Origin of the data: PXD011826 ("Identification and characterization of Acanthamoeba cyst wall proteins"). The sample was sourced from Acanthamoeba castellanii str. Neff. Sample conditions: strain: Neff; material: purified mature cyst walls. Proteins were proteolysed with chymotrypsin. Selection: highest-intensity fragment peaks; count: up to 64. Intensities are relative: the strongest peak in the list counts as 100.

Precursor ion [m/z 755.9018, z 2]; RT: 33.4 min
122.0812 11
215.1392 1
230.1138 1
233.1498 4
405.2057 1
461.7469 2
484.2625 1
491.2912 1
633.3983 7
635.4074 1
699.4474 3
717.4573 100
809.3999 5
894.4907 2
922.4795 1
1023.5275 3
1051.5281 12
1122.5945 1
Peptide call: NVRNPGGNIEVGATL
P(correct): 90%
Mods: none
Theoretical neutral mass: 1509.7900 Da
Error: -0.6 ppm
Intensity explained: 21%
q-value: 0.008
Species: Acanthamoeba castellanii
Fragment annotation: b10 (1051.5281) | b8 (809.3999) | y2 (233.1498) | a10 (1023.5275) | a9 (894.4907) | b9^2 (461.7469) | b4 (484.2625) | b9 (922.4795) | b8^2 (405.2057) | y2-H2O (215.1392)